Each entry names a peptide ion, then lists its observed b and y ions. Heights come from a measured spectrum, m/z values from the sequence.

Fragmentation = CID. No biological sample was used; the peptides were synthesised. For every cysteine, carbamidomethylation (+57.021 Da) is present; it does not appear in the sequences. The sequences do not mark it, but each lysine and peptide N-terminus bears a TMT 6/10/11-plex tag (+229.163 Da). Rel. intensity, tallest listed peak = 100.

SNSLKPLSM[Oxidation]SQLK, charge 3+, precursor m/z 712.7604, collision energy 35
376.276	20	y1
494.813	100	b5++
599.882	20	b7++
643.398	40	b8++

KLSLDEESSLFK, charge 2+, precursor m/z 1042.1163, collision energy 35
376.276	16	y1
523.344	21	y2
572.853	6	b6++
587.428	32	b1
636.428	10	y3
637.374	4	b7++
680.890	2	b8++
700.512	15	b2
723.460	10	y4
724.406	9	b9++
780.948	5	b10++
787.544	10	b3
810.492	30	y5
854.482	6	b11++
900.628	10	b4
939.535	19	y6
1015.655	100	b5
1068.578	69	y7
1144.698	12	b6
1183.604	17	y8
1273.740	21	b7
1296.688	10	y9
1360.772	6	b8
1383.720	22	y10
1447.804	6	b9
1496.805	24	y11
1560.889	12	b10
1707.957	16	b11

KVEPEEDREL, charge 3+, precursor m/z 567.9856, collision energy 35
294.218	10	b1++
343.752	12	b2++
408.273	100	b3++
417.246	26	y3
444.209	3	y7++
456.800	3	b4++
521.321	28	b5++
532.273	24	y4
558.264	9	y9++
585.842	28	b6++
587.428	5	b1
643.356	76	b7++
661.315	9	y5
686.497	2	b2
790.358	2	y6
815.539	5	b3
887.411	38	y7
1016.453	3	y8
1115.521	3	y9

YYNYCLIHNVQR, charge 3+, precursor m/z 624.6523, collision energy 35
303.178	4	y2
327.178	32	y5++
383.720	11	y6++
393.234	5	b1
402.246	12	y3
440.262	4	y7++
516.289	57	y4
520.277	5	y8++
556.297	5	b2
601.809	8	y9++
653.348	100	y5
658.830	3	y10++
670.340	28	b3
678.834	16	b8++
735.856	29	b9++
766.432	36	y6
785.390	24	b10++
833.403	21	b4
849.419	25	b11++
879.516	17	y7
993.434	14	b5
1039.547	2	y8
1106.518	22	b6
1219.602	12	b7

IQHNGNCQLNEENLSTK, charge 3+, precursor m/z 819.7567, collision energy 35
343.254	3	b1
361.711	2	b4++
376.276	14	y1
390.222	1	b5++
471.313	6	b2
477.323	25	y2
564.355	84	y3
591.288	30	b8++
608.372	12	b3
647.830	27	b9++
677.440	25	y4
704.851	25	b10++
722.415	8	b4
769.373	32	b11++
779.436	4	b5
782.896	3	y11++
791.482	35	y5
833.894	19	b12++
890.915	26	b13++
893.479	8	b6
920.525	22	y6
925.449	7	y14++
947.457	100	b14++
990.973	16	b15++
993.979	1	y15++
1041.497	7	b16++
1049.568	16	y7
1053.510	3	b7
1163.611	19	y8
1181.568	4	b8
1276.695	7	y9
1294.652	5	b9
1404.753	1	y10
1408.695	1	b10

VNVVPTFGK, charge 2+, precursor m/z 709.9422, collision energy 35
329.239	10	b1
376.276	3	y1
433.297	8	y2
443.282	14	b2
542.350	39	b3
580.366	5	y3
641.418	74	b4
681.413	3	y4
778.466	100	y5
839.519	2	b6
877.534	22	y6
976.603	5	y7
986.587	3	b7
1043.609	1	b8
1090.646	16	y8

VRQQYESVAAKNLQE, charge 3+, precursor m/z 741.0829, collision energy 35
276.119	5	y2
329.239	5	b1
371.232	5	b4++
452.764	8	b5++
485.340	5	b2
501.793	5	y7++
503.246	18	y4
517.285	60	b6++
551.327	5	y8++
560.801	55	b7++
594.843	12	y9++
610.335	73	b8++
613.398	18	b3
645.854	93	b9++
659.364	33	y10++
681.372	40	b10++
804.925	5	y12++
860.504	68	y5
868.954	3	y13++
904.520	12	b5
917.023	50	b12++
931.541	50	y6
947.005	5	y14++
973.565	43	b13++
1002.578	47	y7
1033.563	100	b6
1037.594	10	b14++
1101.646	8	y8
1120.595	15	b7
1188.679	20	y9
1219.663	12	b8
1290.700	5	b9
1317.721	5	y10